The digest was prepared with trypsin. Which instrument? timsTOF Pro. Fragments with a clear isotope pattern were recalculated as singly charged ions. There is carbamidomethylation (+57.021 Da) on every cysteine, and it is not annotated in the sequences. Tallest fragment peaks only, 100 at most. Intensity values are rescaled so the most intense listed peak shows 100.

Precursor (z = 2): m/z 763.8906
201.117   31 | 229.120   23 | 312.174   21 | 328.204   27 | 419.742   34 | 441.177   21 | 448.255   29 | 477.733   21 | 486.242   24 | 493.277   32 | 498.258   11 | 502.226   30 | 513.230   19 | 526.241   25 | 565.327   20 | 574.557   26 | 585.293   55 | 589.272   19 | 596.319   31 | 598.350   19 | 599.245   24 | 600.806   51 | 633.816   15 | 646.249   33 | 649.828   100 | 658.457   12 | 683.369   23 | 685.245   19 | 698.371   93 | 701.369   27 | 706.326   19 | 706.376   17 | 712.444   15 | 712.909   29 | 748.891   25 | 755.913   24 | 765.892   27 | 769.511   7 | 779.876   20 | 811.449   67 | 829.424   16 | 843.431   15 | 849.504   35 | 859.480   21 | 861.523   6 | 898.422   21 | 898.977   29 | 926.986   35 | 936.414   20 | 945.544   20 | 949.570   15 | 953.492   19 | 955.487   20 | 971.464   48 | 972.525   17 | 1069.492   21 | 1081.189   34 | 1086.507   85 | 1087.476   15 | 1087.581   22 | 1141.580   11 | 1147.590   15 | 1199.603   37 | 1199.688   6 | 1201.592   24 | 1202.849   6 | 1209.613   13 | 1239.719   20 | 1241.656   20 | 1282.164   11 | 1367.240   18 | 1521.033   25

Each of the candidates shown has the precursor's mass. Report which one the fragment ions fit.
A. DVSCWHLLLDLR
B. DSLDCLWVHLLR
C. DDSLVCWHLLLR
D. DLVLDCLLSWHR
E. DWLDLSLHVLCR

Option D, DLVLDCLLSWHR.

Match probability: 0.99
Annotated peaks: 649.83 [y10^2+] | 698.37 [y5] | 1086.51 [y8] | 811.45 [y6] | 585.29 [y4] | 1199.60 [y9] | 486.24 [y7^2+] | 229.12 [b2] | 477.73 [y7-NH3^2+] | 312.17 [y2] | 1069.49 [y8-NH3] | 953.49 [y7-H2O] | 706.38 [y11^2+] | 829.42 [b7] | 498.26 [y3]